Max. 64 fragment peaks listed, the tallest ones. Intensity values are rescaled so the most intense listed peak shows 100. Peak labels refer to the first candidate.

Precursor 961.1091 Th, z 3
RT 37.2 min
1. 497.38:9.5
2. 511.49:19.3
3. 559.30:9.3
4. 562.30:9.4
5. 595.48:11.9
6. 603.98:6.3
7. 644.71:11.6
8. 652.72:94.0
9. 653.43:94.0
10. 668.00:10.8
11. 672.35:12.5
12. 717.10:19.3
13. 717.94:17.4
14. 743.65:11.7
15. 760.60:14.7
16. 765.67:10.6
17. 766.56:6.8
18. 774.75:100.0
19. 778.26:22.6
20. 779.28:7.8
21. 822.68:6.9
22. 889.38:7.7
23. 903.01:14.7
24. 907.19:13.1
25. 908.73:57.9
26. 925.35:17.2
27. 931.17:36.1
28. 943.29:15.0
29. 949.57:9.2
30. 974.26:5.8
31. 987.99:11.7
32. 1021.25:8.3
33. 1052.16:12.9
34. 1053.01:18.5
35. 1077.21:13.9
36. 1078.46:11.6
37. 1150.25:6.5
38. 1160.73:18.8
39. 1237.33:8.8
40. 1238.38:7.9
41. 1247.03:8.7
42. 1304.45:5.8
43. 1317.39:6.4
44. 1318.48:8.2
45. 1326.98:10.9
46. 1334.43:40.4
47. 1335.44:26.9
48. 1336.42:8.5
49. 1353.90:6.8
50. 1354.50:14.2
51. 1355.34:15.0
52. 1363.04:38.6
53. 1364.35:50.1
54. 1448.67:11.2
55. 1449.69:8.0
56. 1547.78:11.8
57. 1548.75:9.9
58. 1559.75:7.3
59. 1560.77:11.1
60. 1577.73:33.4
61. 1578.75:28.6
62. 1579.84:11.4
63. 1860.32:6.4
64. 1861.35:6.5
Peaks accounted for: 774.75 b9^2, 652.72 b7^2, 1334.43 y11, 931.17 y16^2 or b12^2, 1577.73 y13, 1578.75 y13 iso1, 1335.44 y11 iso1, 778.26 y6, 511.49 b4^2, 717.10 b8^2, 1160.73 b16^2, 903.01 b11^2, 1354.50 b19^2, 1077.21 y9, 907.19 y7, 1052.16 b14^2, 595.48 b6^2, 1547.78 b9, 987.99 b13^2, 1448.67 y12, 668.00 y11^2, 1548.75 b9 iso1, 562.30 y4, 1237.33 y10, 1247.03 y19^2, 1021.25 b4, 1449.69 y12 iso1, 1238.38 y10 iso1, 779.28 y6 iso1, 889.38 y7-H2O, 822.68 b10^2, 1317.39 y11-NH3, 1304.45 b7
Best candidate: [+229.1629]-C[+57.0215]NC[+57.0215]K[+229.1629]PADENPC[+57.0215]GLESEC[+57.0215]LNR 0.99
Elemental formula: C109[13C]8H191N33[15N]2O41S4; Monoisotopic mass: 2880.3029 Da; Mass error: +0.9 ppm; Intensity explained: 56%; Protein's organism: Homo sapiens; Precursor neutral mass: 2880.305 Da; Residues whose order the peaks leave open: N2-K4, P5-A6, G12-L13, S15-E16, C17-N19

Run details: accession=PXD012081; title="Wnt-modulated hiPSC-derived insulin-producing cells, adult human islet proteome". Taxon: Homo sapiens. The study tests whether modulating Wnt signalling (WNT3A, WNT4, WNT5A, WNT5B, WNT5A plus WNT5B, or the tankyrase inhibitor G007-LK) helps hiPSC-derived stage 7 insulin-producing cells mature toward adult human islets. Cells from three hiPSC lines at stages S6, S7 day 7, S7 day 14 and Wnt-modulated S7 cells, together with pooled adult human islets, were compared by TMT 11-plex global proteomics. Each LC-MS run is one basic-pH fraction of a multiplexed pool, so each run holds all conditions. Experimental condition: run type: fraction series; material: hiPSC-derived pancreatic endocrine cells and adult pancreatic islets (mixed in TMT pool); extract: basic pH reversed-phase peptide fraction. Cleavage enzyme: trypsin. For these measurements the instrument was Orbitrap Fusion and fragmentation was done by CID. Fragment tolerance: 0.5 m/z.